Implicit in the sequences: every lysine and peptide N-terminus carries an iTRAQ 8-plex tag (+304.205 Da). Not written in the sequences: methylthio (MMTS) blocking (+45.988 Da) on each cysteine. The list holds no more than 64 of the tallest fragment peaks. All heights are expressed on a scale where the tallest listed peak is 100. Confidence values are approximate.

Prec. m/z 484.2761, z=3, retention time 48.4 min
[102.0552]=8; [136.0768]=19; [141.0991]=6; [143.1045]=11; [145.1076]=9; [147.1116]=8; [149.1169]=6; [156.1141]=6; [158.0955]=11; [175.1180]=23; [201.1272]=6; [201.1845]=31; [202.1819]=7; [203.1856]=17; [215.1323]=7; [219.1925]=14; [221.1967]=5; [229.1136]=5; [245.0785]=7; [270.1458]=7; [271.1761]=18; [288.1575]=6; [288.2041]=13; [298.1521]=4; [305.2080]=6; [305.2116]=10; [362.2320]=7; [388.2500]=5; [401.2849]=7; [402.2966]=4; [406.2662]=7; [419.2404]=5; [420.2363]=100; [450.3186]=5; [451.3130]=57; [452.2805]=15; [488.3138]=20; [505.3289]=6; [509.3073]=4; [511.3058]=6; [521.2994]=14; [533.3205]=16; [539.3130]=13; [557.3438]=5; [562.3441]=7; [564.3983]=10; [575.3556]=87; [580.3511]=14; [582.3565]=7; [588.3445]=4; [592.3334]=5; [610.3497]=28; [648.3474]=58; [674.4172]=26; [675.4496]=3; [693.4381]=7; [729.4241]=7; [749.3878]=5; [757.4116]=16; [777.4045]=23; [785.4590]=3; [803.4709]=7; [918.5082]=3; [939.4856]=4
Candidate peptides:
1. DIDEVSSLLR (0.90)
Mods: only the fixed ones
Molecular formula: C55[13C]7H107N16[15N]O22
Share of listed intensity explained: 47%
Bonds covered: 9 of 9
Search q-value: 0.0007
Protein: T-complex protein 1 subunit theta (CCT8, P50990)
Location: 156-165
Precursor neutral mass: 1449.806 Da
Residues whose order the peaks leave open: none
Peaks accounted for:
y1: 175.1180
y2: 288.2041
y3: 401.2849
y4: 488.3138
y5: 575.3556
y6: 674.4172
y7: 803.4709
b1: 420.2363
b2: 533.3205
b3: 648.3474
y1-NH3: 158.0955
y2-NH3: 271.1761
y5-H2O: 557.3438
y7-H2O: 785.4590
a2: 505.3289
immonium E: 102.0552
cleaved tag: 305.2116

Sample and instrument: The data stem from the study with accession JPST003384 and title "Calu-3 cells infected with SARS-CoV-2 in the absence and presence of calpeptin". Sample species: Homo sapiens. Experimental condition: strain: Calu-3; material: cells. Digestion of the proteins employed trypsin. The mass spectrometer used for acquisition was TripleTOF 5600.